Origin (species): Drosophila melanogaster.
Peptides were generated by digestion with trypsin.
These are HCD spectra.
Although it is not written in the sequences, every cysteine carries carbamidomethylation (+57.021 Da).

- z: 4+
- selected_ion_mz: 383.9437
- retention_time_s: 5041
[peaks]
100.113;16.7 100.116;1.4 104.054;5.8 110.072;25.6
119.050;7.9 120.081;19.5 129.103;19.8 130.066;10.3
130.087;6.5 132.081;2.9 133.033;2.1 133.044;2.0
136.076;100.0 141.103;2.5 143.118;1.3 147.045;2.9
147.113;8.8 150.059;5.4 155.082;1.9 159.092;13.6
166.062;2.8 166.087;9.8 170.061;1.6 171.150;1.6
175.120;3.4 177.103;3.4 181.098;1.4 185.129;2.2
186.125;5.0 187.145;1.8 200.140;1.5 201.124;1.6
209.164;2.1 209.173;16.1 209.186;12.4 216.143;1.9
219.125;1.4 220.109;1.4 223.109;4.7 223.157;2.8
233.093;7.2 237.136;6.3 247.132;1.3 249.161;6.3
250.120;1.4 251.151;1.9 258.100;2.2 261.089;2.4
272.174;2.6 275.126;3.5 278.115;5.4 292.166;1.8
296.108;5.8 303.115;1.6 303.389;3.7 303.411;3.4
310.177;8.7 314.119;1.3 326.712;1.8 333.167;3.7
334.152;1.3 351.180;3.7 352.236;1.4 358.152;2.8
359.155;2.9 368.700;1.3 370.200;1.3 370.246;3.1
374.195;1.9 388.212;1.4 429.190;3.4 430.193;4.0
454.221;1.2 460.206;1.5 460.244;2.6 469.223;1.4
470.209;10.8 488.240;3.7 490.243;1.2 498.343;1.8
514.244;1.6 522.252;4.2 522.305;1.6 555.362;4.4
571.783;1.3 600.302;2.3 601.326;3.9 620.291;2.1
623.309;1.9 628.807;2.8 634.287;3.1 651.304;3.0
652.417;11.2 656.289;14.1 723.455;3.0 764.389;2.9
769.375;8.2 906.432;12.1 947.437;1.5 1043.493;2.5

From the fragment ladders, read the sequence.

Charge 4+ and m/z 383.9437 put the neutral mass of the precursor at 1531.746 Da.

y ions in order from the C-terminus, measured from water plus a proton (19.018):
y1 147.113: +128.095 = K
y2 310.177: +163.064 = Y
y3 470.209: +160.032 = C(+57.02)
y4 656.289: +186.080 = W
y5 769.375: +113.086 = L/I
y6 906.432: +137.057 = H
y7 1043.493: +137.061 = H
From the end of the y ladder to the whole peptide (MH+): 489.26 = an open gap

Sequence with mass gaps: {489.26}HHLWCYK. Read L as L or I.

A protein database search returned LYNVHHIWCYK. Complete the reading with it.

LYNV weighs 489.259, for the gap of 489.26.
Whole peptide: calculated 1531.739 Da, measured 1531.746.

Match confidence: 99%
Labelled peaks: 110.072 -> Imm-H, 129.103 -> y1-H2O, 130.087 -> y1-NH3, 133.044 -> Imm-C(cam), 136.076 -> Imm-Y, 147.113 -> y1, 159.092 -> Imm-W, 223.157 -> int(HI-CO), 237.136 -> int(VH), 247.132 -> int(HH-CO), 249.161 -> a2, 250.120 -> int(YN-CO), 251.151 -> int(HI), 275.126 -> int(HH), 278.115 -> int(YN), 292.166 -> y2-H2O, 310.177 -> y2, 351.180 -> int(NVH), 374.195 -> int(VHH), 388.212 -> int(HHI), 460.206 -> int(IWC), 470.209 -> y3, 488.240 -> int(NVHH), 514.244 -> int(YNVH), 522.252 -> y7++, 571.783 -> y8++, 620.291 -> y9-NH3++, 628.807 -> y9++, 656.289 -> y4, 764.389 -> b6, 769.375 -> y5, 906.432 -> y6, 1043.493 -> y7